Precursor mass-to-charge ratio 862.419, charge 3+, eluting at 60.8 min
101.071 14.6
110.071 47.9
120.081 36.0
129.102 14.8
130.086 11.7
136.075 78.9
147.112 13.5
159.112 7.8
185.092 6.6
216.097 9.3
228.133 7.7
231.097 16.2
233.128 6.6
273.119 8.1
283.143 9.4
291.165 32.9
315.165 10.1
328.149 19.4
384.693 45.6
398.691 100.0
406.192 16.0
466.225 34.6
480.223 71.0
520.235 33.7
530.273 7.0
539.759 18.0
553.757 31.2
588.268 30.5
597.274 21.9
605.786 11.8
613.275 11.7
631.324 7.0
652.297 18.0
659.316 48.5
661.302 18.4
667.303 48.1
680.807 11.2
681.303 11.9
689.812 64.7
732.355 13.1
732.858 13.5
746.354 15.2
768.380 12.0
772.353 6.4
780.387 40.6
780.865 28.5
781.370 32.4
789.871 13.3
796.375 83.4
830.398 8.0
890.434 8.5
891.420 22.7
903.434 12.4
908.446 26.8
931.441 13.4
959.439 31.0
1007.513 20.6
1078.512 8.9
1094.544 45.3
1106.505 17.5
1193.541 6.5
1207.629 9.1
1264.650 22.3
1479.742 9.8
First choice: LREMEHYFSQGLSVQLFNDGSK
Confidence: 0.99
Intensity explained: 86%
Species: Homo sapiens
Measured neutral mass: 2584.235 Da
Order not shown by the fragments: L1-M4, G20-S21
Matched peaks: {"Imm-Q": 101.071, "Imm-H": 110.071, "Imm-F": 120.081, "y_1-H2O": 129.102, "y_1-NH3": 130.086, "Imm-Y": 136.075, "y_1": 147.112, "int. SQ": 216.097, "int. VQ": 228.133, "int. SQG": 273.119, "y_3": 291.165, "int. SVQ": 315.165, "b_6^2": 398.691, "y_4": 406.192, "b_7^2": 480.223, "y_5": 520.235, "b_4": 530.273, "b_8^2": 553.757, "b_9-H2O^2": 588.268, "b_9^2": 597.274, "a_5": 631.324, "b_10-H2O^2": 652.297, "b_5": 659.316, "b_10^2": 661.302, "y_6": 667.303, "b_11-H2O^2": 680.807, "b_11-NH3^2": 681.303, "b_11^2": 689.812, "b_12^2": 746.354, "a_6": 768.380, "y_7": 780.387, "b_13-H2O^2": 780.865, "b_13-H2O^2 iso1": 781.370, "b_13^2": 789.871, "b_6": 796.375, "b_14-H2O^2": 830.398, "y_8-H2O": 890.434, "y_8-NH3": 891.420, "b_15^2": 903.434, "y_8": 908.446, "a_7": 931.441, "b_7": 959.439, "y_9": 1007.513, "a_8": 1078.512, "y_10": 1094.544, "b_8": 1106.505, "b_9": 1193.541, "y_11": 1207.629, "y_12": 1264.650, "y_14": 1479.742}

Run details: Sample source (organism): Homo sapiens. Recorded for this sample: strain: HEK293; material: cells; extract: total proteome; method: SILAC labelling; fraction: 03. Enzyme used for proteolysis: trypsin. Tandem mass spectra were obtained by HCD.